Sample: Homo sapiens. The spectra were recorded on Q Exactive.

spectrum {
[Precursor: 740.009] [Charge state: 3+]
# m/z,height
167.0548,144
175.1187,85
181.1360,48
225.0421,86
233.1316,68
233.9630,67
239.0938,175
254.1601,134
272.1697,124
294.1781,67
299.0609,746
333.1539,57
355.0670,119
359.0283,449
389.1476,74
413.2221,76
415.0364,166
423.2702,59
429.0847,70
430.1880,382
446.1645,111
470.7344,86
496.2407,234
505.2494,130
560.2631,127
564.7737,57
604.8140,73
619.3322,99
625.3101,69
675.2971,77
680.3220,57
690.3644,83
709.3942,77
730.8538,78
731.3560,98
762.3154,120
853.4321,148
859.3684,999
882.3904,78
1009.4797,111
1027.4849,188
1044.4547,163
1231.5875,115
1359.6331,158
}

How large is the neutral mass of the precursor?
Evaluating 3 × (m/z − 1.00728) gives 2217.005 Da.

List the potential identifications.
1) RPHLDAYSSFGQPSDC[Carbamidomethyl]QPR [99%]

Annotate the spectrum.
y(1): 175.1187
y(2): 272.1697
y(4): 560.2631
y(5): 675.2971
y(6): 762.3154
y(7): 859.3684
y(7) 2+: 430.1880
y(9): 1044.4547
b(2): 254.1601
b(5): 619.3322
b(6): 690.3644
b(7): 853.4321
b(8) 2+: 470.7344
b(9): 1027.4849
b(11): 1231.5875
b(12): 1359.6331
b(12) 2+: 680.3220
b(9)-H2O: 1009.4797
b(9)-H2O 2+: 505.2494
FGQ internal: 333.1539

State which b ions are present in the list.
b2, b5, b6, b7, b8, b9, b11 and b12.